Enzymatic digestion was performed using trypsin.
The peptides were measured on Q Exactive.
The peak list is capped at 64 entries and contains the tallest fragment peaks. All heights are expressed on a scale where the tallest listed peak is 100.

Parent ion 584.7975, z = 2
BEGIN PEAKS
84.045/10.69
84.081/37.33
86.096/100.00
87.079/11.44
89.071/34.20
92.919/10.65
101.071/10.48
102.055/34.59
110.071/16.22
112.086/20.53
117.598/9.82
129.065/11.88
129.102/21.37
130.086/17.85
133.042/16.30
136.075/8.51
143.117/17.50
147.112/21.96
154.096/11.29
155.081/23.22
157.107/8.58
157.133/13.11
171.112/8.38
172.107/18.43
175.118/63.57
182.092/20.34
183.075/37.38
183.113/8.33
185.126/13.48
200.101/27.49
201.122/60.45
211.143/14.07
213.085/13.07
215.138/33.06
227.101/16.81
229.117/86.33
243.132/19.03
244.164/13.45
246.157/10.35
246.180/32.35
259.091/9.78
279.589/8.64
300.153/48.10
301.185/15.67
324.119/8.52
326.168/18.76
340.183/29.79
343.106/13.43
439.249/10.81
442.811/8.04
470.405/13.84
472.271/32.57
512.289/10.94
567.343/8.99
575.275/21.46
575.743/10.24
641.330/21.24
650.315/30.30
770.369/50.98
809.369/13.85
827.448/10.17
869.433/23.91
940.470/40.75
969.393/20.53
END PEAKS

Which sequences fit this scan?
VEAVEESLHR (confidence 99%)

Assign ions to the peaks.
L/I immonium: 86.10
b2: 229.12
y1: 175.12
a2: 201.12
y6: 770.37
b3: 300.15
y8: 940.47
E immonium: 102.06
y7: 869.43
y5: 641.33
R-NH3 immonium: 112.09
H immonium: 110.07
y4: 512.29
E-H2O immonium: 84.05
y1-H2O: 157.11

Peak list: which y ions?
y1, y4, y5, y6, y7 and y8.

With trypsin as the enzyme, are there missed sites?
There are none.

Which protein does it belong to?
Putative Zn-dependent peptidase, M16 family (NITMOv2_4176, A0A0K2GHZ8), residues 344 to 353.